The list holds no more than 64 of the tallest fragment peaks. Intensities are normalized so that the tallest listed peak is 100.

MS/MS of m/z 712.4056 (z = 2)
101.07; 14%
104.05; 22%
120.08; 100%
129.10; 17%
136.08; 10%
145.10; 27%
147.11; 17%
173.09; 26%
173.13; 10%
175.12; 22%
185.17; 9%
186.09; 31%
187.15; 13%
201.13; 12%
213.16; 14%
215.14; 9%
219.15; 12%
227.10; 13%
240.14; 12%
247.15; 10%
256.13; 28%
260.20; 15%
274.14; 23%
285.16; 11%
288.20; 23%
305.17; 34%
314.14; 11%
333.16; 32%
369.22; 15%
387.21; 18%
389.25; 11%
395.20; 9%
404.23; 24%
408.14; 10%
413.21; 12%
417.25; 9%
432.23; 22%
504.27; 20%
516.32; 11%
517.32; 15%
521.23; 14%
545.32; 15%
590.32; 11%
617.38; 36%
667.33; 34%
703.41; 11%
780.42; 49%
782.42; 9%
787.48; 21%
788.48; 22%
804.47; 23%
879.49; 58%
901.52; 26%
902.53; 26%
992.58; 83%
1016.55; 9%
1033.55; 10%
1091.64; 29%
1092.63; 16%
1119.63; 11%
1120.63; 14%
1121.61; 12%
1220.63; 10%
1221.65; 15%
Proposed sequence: GGAFVLVLYDEIK
Certainty: low
Other possibilities: GGAFVLVLYDELK - low
Leucine and isoleucine cannot be told apart here.
Peak labels for the leading candidate:
120.08	Imm-F
992.58	y8
879.49	y7
780.42	y6
667.33	y5
305.17	a4
333.16	b4
186.09	b3
1091.64	y9
902.53	b9-H2O
404.23	a5
432.23	b5
504.27	y4
129.10	y1-H2O
147.11	y1
545.32	b6
260.20	y2
213.16	internal VL
521.23	internal LYDE
389.25	y3
247.15	internal FV
136.08	Imm-Y
408.14	internal YDE
185.17	internal VL-CO

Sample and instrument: The sample analysed here came from Homo sapiens. Experimental condition: strain: HK-2; material: cells; treatment: sodium oxalate. Proteins were digested with trypsin. Instrument: Q Exactive (fragmentation by HCD).